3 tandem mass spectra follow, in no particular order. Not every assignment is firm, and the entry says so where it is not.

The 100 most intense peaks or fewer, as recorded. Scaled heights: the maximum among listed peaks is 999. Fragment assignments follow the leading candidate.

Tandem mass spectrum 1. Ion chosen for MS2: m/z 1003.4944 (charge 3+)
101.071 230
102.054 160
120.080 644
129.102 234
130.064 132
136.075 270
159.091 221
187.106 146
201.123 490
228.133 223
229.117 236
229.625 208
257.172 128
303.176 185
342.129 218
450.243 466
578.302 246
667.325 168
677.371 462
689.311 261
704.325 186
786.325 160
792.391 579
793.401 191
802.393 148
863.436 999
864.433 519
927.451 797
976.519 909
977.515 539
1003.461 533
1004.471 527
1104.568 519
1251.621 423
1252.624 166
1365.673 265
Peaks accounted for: 303.18 y2 +QR; 450.24 y3 +F; 578.30 y4 +Q; 677.37 y5 +V; 792.39 y6 +D; 863.44 y7 +A; 976.52 y8 +L; 1104.57 y9 +Q; 1251.62 y10 +F; 1365.67 y11 +N; 228.13 b2 +LN; 786.33 b7-NH3; 342.13 internal-PDE; 689.31 internal-PDEYAL; 101.07 imm Q; 102.05 imm E; 120.08 imm F; 136.08 imm Y; 793.40 y6 M+1; 864.43 y7 M+1; 977.52 y8 M+1; 1252.62 y10 M+1
Shortlist:
- LNPDEYALLEQQASANFQLADVQFQR (confidence 90%)
Share of listed intensity explained: 68%; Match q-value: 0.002; Protein's organism: Vibrio cholerae; Precursor neutral mass: 3007.461 Da; Order taken from the database: L1-N2, P3-A15, Q25-R26

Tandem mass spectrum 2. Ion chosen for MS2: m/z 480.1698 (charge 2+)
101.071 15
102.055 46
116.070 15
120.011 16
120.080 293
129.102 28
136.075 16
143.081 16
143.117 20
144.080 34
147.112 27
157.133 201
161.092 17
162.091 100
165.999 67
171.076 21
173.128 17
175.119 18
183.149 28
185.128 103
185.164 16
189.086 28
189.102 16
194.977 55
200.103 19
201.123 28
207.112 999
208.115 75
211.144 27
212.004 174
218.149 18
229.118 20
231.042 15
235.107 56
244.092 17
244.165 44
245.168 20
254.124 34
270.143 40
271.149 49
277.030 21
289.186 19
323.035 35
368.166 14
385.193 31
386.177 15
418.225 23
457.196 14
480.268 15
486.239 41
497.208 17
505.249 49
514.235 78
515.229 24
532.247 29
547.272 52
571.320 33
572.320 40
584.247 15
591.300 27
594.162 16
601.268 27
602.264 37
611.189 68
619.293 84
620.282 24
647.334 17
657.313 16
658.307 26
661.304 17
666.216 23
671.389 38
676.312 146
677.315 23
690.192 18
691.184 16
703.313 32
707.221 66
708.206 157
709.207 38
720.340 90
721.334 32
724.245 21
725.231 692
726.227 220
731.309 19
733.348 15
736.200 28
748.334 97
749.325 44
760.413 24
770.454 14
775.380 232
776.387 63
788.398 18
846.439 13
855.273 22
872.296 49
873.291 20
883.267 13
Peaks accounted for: -
Shortlist: not identified
Precursor neutral mass: 958.325 Da

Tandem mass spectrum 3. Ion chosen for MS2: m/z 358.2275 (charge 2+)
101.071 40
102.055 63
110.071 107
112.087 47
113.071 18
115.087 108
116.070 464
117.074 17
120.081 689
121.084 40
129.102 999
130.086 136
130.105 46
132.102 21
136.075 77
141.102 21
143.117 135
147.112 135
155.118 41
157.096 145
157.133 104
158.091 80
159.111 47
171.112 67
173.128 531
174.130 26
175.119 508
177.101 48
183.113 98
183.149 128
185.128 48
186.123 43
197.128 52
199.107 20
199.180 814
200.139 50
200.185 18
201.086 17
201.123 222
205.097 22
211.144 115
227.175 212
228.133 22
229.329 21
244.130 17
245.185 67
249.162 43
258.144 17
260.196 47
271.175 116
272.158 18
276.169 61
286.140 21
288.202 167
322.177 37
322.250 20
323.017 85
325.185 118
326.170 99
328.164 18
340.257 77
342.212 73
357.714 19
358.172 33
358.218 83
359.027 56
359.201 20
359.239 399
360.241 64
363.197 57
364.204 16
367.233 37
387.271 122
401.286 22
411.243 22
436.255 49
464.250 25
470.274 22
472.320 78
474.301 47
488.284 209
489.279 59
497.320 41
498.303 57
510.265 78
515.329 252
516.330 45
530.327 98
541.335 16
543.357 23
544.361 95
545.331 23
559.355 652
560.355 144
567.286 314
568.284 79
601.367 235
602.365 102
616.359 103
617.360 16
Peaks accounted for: -
Shortlist: no confident match
Precursor neutral mass: 714.440 Da

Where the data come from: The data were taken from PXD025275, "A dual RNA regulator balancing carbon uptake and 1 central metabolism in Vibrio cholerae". The sample under study is from Vibrio cholerae O1 biovar El Tor str. N16961. Sample details: material: cell lysate immunoprecipitate; genotype: wild type with empty vector control; treatment: anti-FLAG pull-down; medium: LB; time: mid-log phase. Digestion of the proteins employed trypsin. Spectra were recorded on Q Exactive Plus using HCD fragmentation.